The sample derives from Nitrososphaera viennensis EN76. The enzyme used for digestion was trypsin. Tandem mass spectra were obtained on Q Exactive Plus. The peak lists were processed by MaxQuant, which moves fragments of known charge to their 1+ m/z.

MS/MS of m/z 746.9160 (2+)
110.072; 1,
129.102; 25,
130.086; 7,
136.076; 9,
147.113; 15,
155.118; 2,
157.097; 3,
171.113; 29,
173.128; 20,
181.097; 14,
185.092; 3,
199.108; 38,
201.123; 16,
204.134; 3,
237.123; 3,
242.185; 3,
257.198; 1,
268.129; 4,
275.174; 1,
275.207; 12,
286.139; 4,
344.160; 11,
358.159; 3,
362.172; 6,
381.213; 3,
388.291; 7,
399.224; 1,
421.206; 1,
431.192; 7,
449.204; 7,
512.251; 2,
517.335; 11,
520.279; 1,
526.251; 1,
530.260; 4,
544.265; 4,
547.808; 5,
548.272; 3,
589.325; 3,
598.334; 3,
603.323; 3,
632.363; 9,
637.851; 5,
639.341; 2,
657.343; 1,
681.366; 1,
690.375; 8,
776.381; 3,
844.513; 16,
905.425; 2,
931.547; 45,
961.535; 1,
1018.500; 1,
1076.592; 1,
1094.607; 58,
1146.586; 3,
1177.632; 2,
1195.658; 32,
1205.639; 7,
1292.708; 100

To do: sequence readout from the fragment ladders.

Converting the precursor at m/z 746.9160 (2+) to neutral mass gives 1491.817 Da.

y ions read from the C-terminal end; the starting point is water plus a proton (19.018):
y1 147.113: +128.095 = K
y2 275.207: +128.094 = K
y3 388.291: +113.084 = L/I
y4 517.335: +129.044 = E
y5 632.363: +115.028 = D
y7 844.513: +212.150 = a mass that would fit L/I + V
y8 931.547: +87.034 = S
y9 1094.607: +163.060 = Y
y10 1195.658: +101.051 = T
y11 1292.708: +97.050 = P
Gap between the last y ion and the whole peptide (MH+): 200.12 = a mass that would fit L/I + S, or T + V

For the b series, read from the N-terminus and start from a proton (1.007):
b2 201.123: +200.116 = a mass that would fit L/I + S, or T + V
b4 399.224: +198.101 = a mass that would fit P + T

The steps fix <200.116>PTYS<212.150>DELKK, where a mass stands for residues that they leave open. Leu and Ile weigh the same, so both are written L.

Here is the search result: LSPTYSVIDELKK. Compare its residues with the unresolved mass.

200.116 Da is LS, whose residues add up to 200.116.
212.150 Da is VI, whose residues add up to 212.152.
The peptide's calculated mass is 1491.818 Da.

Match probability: 99%
Assigned peaks: 129.10 = y1-H2O | 130.09 = y1-NH3 | 136.08 = imm Y | 147.11 = y1 | 157.10 = int(SP-CO) | 171.11 = int(PT-CO) | 173.13 = a2 | 181.10 = int(PT-H2O) | 185.09 = int(SP) | 199.11 = int(PT) | 201.12 = b2 | 242.19 = int(LK) | 257.20 = y2-H2O | 268.13 = int(SPT-H2O) | 275.21 = y2 | 286.14 = int(SPT) | 344.16 = int(PTY-H2O) | 358.16 = int(IDE) | 362.17 = int(PTY) | 381.21 = b4-H2O | 388.29 = y3 | 399.22 = b4 | 449.20 = int(SPTY) | 517.34 = y4 | 547.81 = y9++ | 548.27 = int(PTYSV) | 589.33 = y10-H2O++ | 598.33 = y10++ | 632.36 = y5 | 637.85 = y11-H2O++ | 681.37 = y12-H2O++ | 690.38 = y12++ | 844.51 = y7 | 931.55 = y8 | 1076.59 = y9-H2O | 1094.61 = y9 | 1195.66 = y10 | 1292.71 = y11